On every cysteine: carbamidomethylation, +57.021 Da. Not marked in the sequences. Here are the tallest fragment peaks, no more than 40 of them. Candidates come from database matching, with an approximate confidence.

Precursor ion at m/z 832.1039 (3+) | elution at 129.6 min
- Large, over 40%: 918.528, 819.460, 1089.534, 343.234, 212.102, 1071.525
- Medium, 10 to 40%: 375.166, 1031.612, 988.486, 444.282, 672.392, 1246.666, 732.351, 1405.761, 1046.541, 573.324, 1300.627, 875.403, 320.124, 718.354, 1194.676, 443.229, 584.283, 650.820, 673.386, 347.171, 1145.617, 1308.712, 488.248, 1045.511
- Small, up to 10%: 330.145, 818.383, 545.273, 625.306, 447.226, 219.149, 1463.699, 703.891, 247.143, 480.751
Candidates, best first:
1. PSYVHSFGLTPNYIVFVETPVK - confident
Elemental formula: C120H176N26O32; Theoretical neutral mass: 2493.2944 Da; Mass error: -1.8 ppm; Intensity explained: 82%; Bond coverage: 15 of 21; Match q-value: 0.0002; Source protein: Retinoid isomerohydrolase (RPE65, Q16518); Protein positions: 237-258; Organism: Homo sapiens
Identified fragments: 343.234 y3, 444.282 y4, 573.324 y5, 672.392 y6, 819.460 y7, 918.528 y8, 1031.612 y9, 1194.676 y10, 1308.712 y11, 1405.761 y12, 447.226 b4, 584.283 b5, 818.383 b7, 875.403 b8, 988.486 b9, 1089.534 b10, 545.273 b10++, 1300.627 b12, 650.820 b12++, 1463.699 b13, 732.351 b13++, 330.145 b3-H2O, 1071.525 b10-H2O, 212.102 internal PN, 219.149 internal VF-CO, 247.143 internal VF, 375.166 internal PNY, 488.248 internal PNYI

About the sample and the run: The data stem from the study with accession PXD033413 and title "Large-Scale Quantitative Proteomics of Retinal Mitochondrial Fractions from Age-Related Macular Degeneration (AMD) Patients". Source organism: Homo sapiens. Sample conditions: material: retinal pigment epithelium, organelle-enriched fraction; clinical group: early AMD (Minnesota Grading System stage 2). Digested with trypsin. Acquisition instrument: Orbitrap Fusion Lumos.